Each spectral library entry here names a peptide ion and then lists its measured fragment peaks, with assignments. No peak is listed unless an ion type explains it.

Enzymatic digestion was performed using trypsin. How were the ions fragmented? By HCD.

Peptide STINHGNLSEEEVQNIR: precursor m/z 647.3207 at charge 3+
<peaks>
161.092[25%] "a(2)"
175.119[69%] "y(1)"
189.088[34%] "b(2)"
288.205[23%] "y(2)"
402.246[57%] "y(3)"
530.304[100%] "y(4)"
610.295[27%] "b(6)"
629.377[98%] "y(5)"
724.342[56%] "b(7)"
758.418[100%] "y(6)"
837.422[40%] "b(8)"
887.461[69%] "y(7)"
1016.492[45%] "y(8)"
1053.512[19%] "b(10)"
1103.541[21%] "y(9)"
</peaks>
Reliability: near certain

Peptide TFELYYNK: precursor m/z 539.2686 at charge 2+
<peaks>
120.081[38%] "imm. F"
129.103[39%] "y(1)-18"
130.086[12%] "y(1)-17"
136.076[45%] "imm. Y"
147.113[20%] "y(1)"
215.139[6%] "internal-EL-28"
221.129[100%] "a(2)"
231.111[5%] "b(2)-18"
243.136[7%] "internal-EL"
244.131[5%] "y(2)-17"
249.125[29%] "b(2)"
261.155[17%] "y(2)"
277.154[5%] "internal-LY"
406.203[8%] "y(6)-18(2+)"
424.220[16%] "y(3)"
587.282[13%] "y(4)"
700.375[11%] "y(5)"
811.409[7%] "y(6)-18"
829.413[18%] "y(6)"
</peaks>
Reliability: near certain

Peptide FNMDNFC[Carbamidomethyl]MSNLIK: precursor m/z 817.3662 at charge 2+
<peaks>
200.140[11%] "internal-NL-28"
202.083[8%] "internal-SN"
218.098[13%] "internal-NM-28"
228.135[12%] "internal-NL"
234.123[21%] "a(2)"
245.095[30%] "b(2)-17"
246.093[17%] "internal-NM"
260.197[17%] "y(2)"
262.119[100%] "b(2)"
315.167[11%] "internal-SNL"
333.124[7%] "internal-MSN"
361.118[17%] "internal-NMD"
373.282[9%] "y(3)"
376.133[8%] "b(3)-17"
487.324[11%] "y(4)"
508.192[9%] "b(4)"
574.357[28%] "y(5)"
605.204[8%] "b(5)-17"
622.225[6%] "b(5)"
705.399[22%] "y(6)"
752.264[6%] "b(6)-17"
865.430[51%] "y(7)"
1012.491[29%] "y(8)"
1109.528[6%] "y(9)-17"
1126.540[25%] "y(9)"
1224.550[9%] "y(10)-17"
1241.575[29%] "y(10)"
1372.624[23%] "y(11)"
</peaks>
Reliability: near certain

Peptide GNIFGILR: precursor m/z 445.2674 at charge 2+
<peaks>
120.081[50%] "imm. F"
155.045[21%] "b(2)-17"
172.072[56%] "b(2)"
175.119[22%] "y(1)"
271.177[9%] "y(2)-17"
285.158[10%] "b(3)"
458.310[88%] "y(4)"
605.379[100%] "y(5)"
718.461[20%] "y(6)"
</peaks>
Reliability: very likely